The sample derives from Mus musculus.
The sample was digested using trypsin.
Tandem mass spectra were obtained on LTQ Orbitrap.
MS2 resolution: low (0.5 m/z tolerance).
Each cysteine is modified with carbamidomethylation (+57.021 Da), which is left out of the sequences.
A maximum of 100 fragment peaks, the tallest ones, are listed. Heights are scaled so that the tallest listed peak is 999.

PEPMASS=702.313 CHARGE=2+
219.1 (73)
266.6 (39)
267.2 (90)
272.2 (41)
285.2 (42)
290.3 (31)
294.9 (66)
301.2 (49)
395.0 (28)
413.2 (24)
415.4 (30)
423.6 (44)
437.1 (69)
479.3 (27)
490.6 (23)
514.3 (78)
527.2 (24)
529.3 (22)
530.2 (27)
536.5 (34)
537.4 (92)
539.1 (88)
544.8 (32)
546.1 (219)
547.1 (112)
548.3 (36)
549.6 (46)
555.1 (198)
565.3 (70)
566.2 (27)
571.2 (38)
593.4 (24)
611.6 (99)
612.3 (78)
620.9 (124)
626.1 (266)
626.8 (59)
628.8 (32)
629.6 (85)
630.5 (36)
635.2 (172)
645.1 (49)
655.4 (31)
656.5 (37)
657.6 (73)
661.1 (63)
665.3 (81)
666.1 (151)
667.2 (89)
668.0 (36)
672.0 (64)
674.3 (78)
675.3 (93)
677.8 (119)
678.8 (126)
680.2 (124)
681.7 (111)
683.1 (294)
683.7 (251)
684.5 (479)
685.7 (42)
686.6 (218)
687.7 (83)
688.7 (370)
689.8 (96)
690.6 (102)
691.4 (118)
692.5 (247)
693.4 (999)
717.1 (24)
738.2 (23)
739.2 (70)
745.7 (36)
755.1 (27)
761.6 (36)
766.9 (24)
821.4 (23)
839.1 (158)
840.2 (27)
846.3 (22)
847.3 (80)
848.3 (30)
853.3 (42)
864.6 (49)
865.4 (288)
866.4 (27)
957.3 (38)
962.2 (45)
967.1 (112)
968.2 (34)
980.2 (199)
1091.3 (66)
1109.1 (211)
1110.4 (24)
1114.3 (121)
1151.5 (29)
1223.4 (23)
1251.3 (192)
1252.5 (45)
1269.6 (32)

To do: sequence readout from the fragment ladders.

The neutral mass of the precursor (m/z 702.313, 2+) is 1402.611 Da.

In the y series, reading runs from the C-terminus and begins at water plus a proton (19.018):
y ion 437.1: +418.1 = an open gap
y ion 565.3: +128.2 = K/Q
y ion 865.4: +300.1 = a gap that could be H + Y, or N + W
y ion 980.2: +114.8 = D
y ion 1109.1: +128.9 = E
The whole peptide (MH+) lies 294.5 above the last y ion, matching a gap that could be F + F, or F + M(+15.99), or M + Y, or M(+15.99) + M(+15.99)

Reading the b ions from the N-terminus, with a proton (1.007) as the start:
b2 294.9: +293.9 = a gap that could be F + F, or F + M(+15.99), or M + Y, or M(+15.99) + M(+15.99)
b4 539.1: +244.2 = a gap that could be D + E, or F + P, or L/I + M, or M(+15.99) + P
b6 839.1: +300.0 = a gap that could be H + Y, or N + W
b7 967.1: +128.0 = K/Q
b8 1114.3: +147.2 = F
b9 1251.3: +137.0 = H
Subtract the last b ion from the whole peptide (MH+, less water): 134.3 = an open gap

Reading, N- to C-terminus: [gap 293.9]ED[gap 300.0](K/Q)FH[gap 134.3] (unresolved stretches are given as masses).

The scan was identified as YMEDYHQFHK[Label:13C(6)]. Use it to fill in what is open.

YM weighs 294.104, for the gap of 293.9.
YH weighs 300.122, for the gap of 300.0.
K[Label:13C(6)] weighs 134.115, for the gap of 134.3.
The whole peptide comes to 1402.607 Da, against 1402.611 measured.

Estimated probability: 0.99
Peak labels: 294.9 -> b2; 437.1 -> y3; 539.1 -> b4; 555.1 -> y8²⁺; 565.3 -> y4; 566.2 -> y4+i; 620.9 -> y9²⁺; 626.1 -> b9²⁺; 693.4 -> precursor-H2O²⁺; 839.1 -> b6; 840.2 -> b6+i; 865.4 -> y6; 866.4 -> y6+i; 967.1 -> b7; 968.2 -> b7+i; 980.2 -> y7; 1091.3 -> y8-H2O; 1109.1 -> y8; 1114.3 -> b8; 1251.3 -> b9; 1252.5 -> b9+i